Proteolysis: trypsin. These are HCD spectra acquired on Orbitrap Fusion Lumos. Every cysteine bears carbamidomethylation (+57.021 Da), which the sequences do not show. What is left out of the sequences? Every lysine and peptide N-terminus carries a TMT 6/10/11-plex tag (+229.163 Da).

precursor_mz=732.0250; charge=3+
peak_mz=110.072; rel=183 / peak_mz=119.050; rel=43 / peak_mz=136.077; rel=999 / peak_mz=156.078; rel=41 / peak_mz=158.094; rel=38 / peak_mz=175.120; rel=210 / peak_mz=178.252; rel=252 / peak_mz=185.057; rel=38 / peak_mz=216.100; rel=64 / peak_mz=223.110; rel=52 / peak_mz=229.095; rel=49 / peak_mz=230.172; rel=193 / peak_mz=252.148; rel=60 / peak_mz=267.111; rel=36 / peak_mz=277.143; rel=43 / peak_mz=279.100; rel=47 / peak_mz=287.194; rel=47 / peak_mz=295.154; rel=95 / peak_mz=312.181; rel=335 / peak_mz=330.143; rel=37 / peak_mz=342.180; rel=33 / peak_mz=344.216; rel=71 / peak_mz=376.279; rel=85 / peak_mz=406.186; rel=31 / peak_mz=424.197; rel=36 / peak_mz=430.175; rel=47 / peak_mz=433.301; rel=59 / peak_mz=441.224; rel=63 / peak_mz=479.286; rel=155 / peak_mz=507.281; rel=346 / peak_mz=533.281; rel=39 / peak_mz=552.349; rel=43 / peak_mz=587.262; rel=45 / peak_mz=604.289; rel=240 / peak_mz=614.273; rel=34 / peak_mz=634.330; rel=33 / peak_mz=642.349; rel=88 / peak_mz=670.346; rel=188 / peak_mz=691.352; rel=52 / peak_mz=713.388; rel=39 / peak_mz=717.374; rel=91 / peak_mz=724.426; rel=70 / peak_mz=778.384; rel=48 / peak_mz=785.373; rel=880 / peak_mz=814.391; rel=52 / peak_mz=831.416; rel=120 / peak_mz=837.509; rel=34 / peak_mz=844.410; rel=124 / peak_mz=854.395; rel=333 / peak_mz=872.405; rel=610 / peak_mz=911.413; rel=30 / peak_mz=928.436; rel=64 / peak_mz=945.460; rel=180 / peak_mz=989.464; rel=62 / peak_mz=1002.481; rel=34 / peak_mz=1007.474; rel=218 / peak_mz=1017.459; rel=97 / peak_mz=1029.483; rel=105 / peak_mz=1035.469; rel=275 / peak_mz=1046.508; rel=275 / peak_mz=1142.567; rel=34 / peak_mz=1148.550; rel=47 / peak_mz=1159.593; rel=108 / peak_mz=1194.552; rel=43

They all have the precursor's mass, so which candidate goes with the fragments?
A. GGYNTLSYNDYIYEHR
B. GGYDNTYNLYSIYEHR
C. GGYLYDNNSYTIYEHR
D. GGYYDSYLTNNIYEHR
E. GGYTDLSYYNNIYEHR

D (GGYYDSYLTNNIYEHR).

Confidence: very strong
Ion assignments:
- 110.07: imm H
- 136.08: imm Y
- 158.09: y1-NH3
- 175.12: y1
- 216.10: TN internal
- 229.10: NN internal
- 230.17: intact tag
- 267.11: EH internal
- 279.10: YD internal
- 287.19: b1
- 295.15: y2-NH3
- 312.18: y2
- 330.14: TNN internal
- 342.18: NNI internal
- 344.22: b2
- 424.20: y3-NH3
- 430.18: YEH internal
- 441.22: y3
- 479.29: a3
- 507.28: b3
- 587.26: y4-NH3
- 604.29: y4
- 642.35: a4
- 670.35: b4
- 717.37: y5
- 785.37: b5
- 814.39: y6-NH3
- 831.42: y6
- 844.41: a6
- 854.40: b6-H2O
- 872.41: b6
- 928.44: y7-NH3
- 945.46: y7
- 1007.47: a7
- 1017.46: b7-H2O
- 1029.48: y8-NH3
- 1035.47: b7
- 1046.51: y8
- 1142.57: y9-NH3
- 1148.55: b8
- 1159.59: y9
Looks chimeric with: STDTGSQSSGGYLGSFGK (3+, m/z 732.05): y1 376.28, y2 433.30, b3 533.28, b4 634.33, b5 691.35, y5 724.43, b6 778.38, y6 837.51, b11 1194.55